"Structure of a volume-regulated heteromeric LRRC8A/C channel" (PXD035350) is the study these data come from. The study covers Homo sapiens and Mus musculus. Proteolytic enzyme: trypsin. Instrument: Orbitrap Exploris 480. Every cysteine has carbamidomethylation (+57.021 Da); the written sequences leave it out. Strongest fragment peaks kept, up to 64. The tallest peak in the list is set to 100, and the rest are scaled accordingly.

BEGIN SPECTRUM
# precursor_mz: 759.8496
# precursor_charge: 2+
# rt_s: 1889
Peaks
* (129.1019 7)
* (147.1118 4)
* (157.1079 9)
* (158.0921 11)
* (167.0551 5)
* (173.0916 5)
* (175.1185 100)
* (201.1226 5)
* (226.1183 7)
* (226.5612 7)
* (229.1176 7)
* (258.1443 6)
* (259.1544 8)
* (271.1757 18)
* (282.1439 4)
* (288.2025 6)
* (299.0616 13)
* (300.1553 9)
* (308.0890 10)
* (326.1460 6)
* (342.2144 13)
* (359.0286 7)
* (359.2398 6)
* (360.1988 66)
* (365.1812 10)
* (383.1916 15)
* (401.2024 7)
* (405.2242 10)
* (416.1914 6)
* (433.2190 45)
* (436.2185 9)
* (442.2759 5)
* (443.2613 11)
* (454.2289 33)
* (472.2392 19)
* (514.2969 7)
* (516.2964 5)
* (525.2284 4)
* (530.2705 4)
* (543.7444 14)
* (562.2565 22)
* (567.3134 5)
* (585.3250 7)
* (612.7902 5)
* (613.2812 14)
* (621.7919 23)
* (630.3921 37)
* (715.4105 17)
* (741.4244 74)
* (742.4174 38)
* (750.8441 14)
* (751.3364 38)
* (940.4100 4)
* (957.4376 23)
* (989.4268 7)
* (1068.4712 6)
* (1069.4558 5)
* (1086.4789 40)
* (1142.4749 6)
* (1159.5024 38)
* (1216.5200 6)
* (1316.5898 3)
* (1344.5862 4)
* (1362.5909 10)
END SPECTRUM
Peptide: RFEPPQSDSDGQR
Certainty: 99%
Lower-ranked matches: n/a
Modified residues: none; Calculated monoisotopic mass: 1517.6859 Da; Cleavages seen: 7 of 12; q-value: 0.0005; Cleavage: one end was not made by the enzyme; Residues the ladder does not order: F2-E3, P5-D8, S9-D10
Assignments: 175.1185 [y1]; 360.1988 [y3]; 562.2565 [y5]; 989.4268 [y9]; 1086.4789 [y10]; 543.7444 [y10^2]; 1362.5909 [y12]; 433.2190 [b3]; 530.2705 [b4]; 957.4376 [b8]; 1159.5024 [b10]; 1216.5200 [b11]; 1344.5862 [b12]; 157.1079 [y1-H2O]; 158.0921 [y1-NH3]; 1068.4712 [y10-H2O]; 1069.4558 [y10-NH3]; 416.1914 [b3-NH3]; 940.4100 [b8-NH3]; 1142.4749 [b10-NH3]; 405.2242 [a3]; 1316.5898 [a12]; 750.8441 [precursor-H2O^2]; 751.3364 [precursor-NH3^2]; 226.1183 [internal-PQ]; 525.2284 [internal-PPQSD]